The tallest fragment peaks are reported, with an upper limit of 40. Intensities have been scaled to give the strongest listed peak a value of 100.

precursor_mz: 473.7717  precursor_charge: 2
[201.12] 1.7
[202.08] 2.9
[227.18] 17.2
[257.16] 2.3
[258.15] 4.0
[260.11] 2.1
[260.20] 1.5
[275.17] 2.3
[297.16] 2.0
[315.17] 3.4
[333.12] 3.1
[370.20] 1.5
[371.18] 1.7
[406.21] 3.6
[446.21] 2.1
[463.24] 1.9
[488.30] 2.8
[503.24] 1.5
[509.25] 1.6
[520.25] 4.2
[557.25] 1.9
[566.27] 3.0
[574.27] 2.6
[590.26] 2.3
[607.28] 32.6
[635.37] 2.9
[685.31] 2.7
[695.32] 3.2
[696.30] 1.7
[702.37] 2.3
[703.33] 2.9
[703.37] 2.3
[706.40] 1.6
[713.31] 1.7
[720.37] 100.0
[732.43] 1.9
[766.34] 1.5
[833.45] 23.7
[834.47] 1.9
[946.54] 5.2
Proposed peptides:
1. LLLSNMQK 0.99
PTMs: none
Molecular formula: C41H75N11O12S
Error: -3.1 ppm
Bonds covered: 6 of 7
Order not shown by the fragments: Q7-K8
Ions assigned: y(6) (720.37) | y(5) (607.28) | y(7) (833.45) | b(2) (227.18) | precursor (946.54) | y(4) (520.25) | y(2)-NH3 (258.15) | y(3) (406.21) | int. LSN (315.17) | int. SN (202.08) | y(2) (275.17) | y(5)-NH3 (590.26) | y(2)-H2O (257.16) | y(6)-H2O (702.37) | int. MQ (260.11) | int. LSN-H2O (297.16) | int. LS (201.12) | y(4)-NH3 (503.24)

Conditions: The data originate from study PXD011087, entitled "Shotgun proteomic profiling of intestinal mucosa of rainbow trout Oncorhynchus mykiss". Species sampled: Oncorhynchus mykiss. Sample details: material: posterior intestinal mucosa; treatment: mock exposure (sterile tryptic soya broth); time: 3 days post exposure; extract: FASP tryptic digest. The digesting enzyme was trypsin. Measurements were performed with TripleTOF 5600 as the instrument.